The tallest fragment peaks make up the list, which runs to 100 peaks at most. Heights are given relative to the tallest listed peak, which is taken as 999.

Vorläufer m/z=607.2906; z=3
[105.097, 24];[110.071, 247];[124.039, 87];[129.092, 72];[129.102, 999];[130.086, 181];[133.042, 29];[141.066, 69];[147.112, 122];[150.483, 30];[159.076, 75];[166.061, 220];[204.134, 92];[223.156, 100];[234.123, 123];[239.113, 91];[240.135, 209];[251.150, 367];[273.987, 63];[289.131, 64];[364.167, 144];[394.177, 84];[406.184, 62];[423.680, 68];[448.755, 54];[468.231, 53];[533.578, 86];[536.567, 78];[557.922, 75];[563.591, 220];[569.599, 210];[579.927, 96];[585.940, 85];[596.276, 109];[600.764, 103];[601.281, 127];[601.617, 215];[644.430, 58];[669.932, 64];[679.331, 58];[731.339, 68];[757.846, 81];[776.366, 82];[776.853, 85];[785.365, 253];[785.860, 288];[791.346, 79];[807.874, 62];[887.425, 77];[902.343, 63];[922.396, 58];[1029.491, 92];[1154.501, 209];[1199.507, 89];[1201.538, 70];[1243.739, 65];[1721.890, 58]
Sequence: IHTGEKPYQC(cam)NKC(cam)GK (probable, 90%)
Modified residues: carbamidomethylation on C10 and carbamidomethylation on C13
Matched intensity: 54%
Backbone bonds with an ion: 6 of 14
Order taken from the database: T3-K6, P7-K12
Peaks accounted for: 147.112 -> y1 +K, 204.134 -> y2 +G, 364.167 -> y3 +C(cam), 1154.501 -> y9, 785.365 -> y13(2+), 569.599 -> y14(3+) +H, 251.150 -> b2 +IH, 129.102 -> y1-H2O, 130.086 -> y1-NH3, 776.366 -> y13-H2O(2+), 776.853 -> y13-NH3(2+), 223.156 -> a2, 601.281 -> parent-H2O(3+), 601.617 -> parent-NH3(3+), 791.346 -> int. PYQC(cam)NK, 110.071 -> imm(H), 133.042 -> imm(C(cam)), 785.860 -> y13(2+) M+1

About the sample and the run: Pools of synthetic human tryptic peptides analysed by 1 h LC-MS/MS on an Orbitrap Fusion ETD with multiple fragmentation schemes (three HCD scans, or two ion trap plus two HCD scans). Recorded for this sample: run type: standard. Fragmentation: HCD. Material: synthetic peptides.